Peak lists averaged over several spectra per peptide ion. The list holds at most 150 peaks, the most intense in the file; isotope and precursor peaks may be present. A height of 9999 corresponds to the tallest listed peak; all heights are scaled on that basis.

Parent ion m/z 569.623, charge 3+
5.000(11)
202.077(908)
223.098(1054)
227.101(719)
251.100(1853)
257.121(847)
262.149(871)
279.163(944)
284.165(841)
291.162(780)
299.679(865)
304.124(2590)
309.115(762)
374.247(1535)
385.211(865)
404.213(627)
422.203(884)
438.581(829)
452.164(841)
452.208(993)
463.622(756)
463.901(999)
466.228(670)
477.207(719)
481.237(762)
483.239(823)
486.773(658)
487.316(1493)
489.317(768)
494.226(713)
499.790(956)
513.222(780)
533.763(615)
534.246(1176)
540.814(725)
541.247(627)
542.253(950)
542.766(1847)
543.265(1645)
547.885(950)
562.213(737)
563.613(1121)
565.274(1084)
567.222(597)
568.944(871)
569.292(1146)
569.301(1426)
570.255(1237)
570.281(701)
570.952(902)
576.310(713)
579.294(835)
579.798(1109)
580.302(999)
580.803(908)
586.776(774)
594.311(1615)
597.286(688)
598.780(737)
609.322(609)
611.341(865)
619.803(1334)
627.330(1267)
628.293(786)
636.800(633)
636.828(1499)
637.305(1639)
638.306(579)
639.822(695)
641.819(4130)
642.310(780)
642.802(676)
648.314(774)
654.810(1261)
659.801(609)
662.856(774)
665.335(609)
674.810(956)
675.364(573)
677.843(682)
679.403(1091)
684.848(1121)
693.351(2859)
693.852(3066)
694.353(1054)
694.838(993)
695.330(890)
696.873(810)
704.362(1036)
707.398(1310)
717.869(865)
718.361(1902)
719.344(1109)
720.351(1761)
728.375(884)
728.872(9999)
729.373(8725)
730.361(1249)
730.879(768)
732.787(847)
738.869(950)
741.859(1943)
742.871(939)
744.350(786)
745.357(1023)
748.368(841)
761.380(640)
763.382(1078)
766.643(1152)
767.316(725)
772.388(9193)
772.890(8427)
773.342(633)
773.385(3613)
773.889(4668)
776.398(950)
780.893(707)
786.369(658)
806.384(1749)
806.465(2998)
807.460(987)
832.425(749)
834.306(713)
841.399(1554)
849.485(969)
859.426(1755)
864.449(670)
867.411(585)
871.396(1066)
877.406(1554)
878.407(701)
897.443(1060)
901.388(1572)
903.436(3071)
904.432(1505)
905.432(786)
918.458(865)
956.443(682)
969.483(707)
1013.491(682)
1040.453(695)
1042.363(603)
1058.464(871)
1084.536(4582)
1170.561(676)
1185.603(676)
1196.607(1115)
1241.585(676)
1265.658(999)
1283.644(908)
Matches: {"YSALDC[Carbamidomethyl]QRPELLNK": "99%"}
Modified residues: carbamidomethylation on C6; Matched intensity: 36%; Cleavages seen: 6 of 13; Residues the ladder does not order: C6-E10, L11-K14
Fragment assignments:
223.098 a2
251.100 b2
299.679 y5-H2O 2+
304.124 b3-H2O
487.316 y4
563.613 prec-H2O 3+
579.294 y9 2+
579.798 y9 2+ M+1
580.302 y9 2+ M+2
580.803 y9 2+ M+3
628.293 y10-NH3 2+
636.828 y10 2+
684.848 y11-NH3 2+
693.351 y11 2+
693.852 y11 2+ M+1
694.353 y11 2+ M+2
720.351 y12-NH3 2+
728.872 y12 2+
729.373 y12 2+ M+1
763.382 y13-H2O 2+
772.388 y13 2+
772.890 y13 2+ M+1
773.385 y13 2+ M+2
773.889 y13 2+ M+3

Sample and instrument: The sample comes from Zea mays. Ion dissociation was performed by CID.